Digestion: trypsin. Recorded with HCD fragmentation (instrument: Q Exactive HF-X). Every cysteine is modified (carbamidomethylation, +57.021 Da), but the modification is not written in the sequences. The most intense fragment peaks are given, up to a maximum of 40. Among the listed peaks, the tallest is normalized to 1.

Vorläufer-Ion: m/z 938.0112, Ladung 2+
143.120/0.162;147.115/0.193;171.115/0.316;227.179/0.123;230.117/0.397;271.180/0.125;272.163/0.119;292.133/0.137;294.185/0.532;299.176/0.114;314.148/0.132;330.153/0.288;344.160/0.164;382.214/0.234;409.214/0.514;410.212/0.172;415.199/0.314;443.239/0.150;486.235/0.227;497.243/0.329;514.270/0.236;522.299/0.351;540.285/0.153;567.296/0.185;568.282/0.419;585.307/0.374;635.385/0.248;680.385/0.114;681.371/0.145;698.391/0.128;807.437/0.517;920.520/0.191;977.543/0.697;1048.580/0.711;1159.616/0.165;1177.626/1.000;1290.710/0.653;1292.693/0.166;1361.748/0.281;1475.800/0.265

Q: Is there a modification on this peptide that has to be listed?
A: No, there is none to report.

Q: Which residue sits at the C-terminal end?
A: Lysine (K)

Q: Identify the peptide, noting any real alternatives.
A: VATQNAIEAGLGDIIDFK
Reliability: confident

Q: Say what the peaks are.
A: [(1177.63, "y11"), (1048.58, "y10"), (977.54, "y9"), (1290.71, "y12"), (294.19, "y2"), (807.44, "y7"), (409.21, "y3"), (568.28, "b6-NH3"), (230.12, "internal TQ"), (585.31, "b6"), (522.30, "y4"), (497.24, "b5-NH3"), (171.12, "b2"), (415.20, "internal ATQN"), (1361.75, "y13"), (1475.80, "y14"), (635.39, "y5"), (514.27, "b5"), (382.21, "b4-H2O"), (147.12, "y1"), (920.52, "y8"), (567.30, "b6-H2O"), (1159.62, "y11-H2O"), (344.16, "internal TQN"), (143.12, "a2"), (314.15, "internal QNA"), (698.39, "b7"), (227.18, "internal II"), (272.16, "b3"), (299.18, "internal NAI"), (680.39, "b7-H2O")]

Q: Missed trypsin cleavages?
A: Zero.

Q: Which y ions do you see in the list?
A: y1, y2, y3, y4, y5, y7, y8, y9, y10, y11, y12, y13 and y14.